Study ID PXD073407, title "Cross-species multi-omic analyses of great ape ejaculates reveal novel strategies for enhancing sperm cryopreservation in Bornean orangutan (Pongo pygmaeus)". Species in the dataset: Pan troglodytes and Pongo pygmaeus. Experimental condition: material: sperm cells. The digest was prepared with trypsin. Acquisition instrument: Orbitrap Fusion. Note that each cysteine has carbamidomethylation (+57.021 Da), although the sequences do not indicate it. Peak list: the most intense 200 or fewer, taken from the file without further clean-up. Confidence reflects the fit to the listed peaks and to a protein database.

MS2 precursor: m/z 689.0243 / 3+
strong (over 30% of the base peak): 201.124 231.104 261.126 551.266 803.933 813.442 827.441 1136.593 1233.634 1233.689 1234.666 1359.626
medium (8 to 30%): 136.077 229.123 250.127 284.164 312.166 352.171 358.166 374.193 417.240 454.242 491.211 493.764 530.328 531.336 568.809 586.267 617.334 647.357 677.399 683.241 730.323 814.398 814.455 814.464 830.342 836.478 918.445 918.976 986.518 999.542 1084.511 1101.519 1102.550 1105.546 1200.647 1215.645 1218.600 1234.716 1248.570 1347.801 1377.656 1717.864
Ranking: {"DLTEPYIPHYTSLKPYK": 0.90}
Mods: none; Formula: C98H145N21O28; Monoisotopic mass: 2064.0568 Da; Share of listed intensity explained: 31%; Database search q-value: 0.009; Protein's organism: Pan troglodytes; Precursor neutral mass: 2064.051 Da; Order taken from the database: D1-L2, T3-E4, P5-I7, T11-K17
Fragment matches: imm(Y) at 136.08; a(2) at 201.12; int TEPY at 491.21; y(9)(2+) at 568.81; y(10)(2+) at 617.33; y(13)(2+) at 803.93; b(7)-18 at 814.40; y(7) at 836.48; y(15)(2+) at 918.98; y(8) at 999.54; y(9) at 1136.59; y(10)-18 at 1215.65; y(10) at 1233.63; y(14)-18 at 1717.86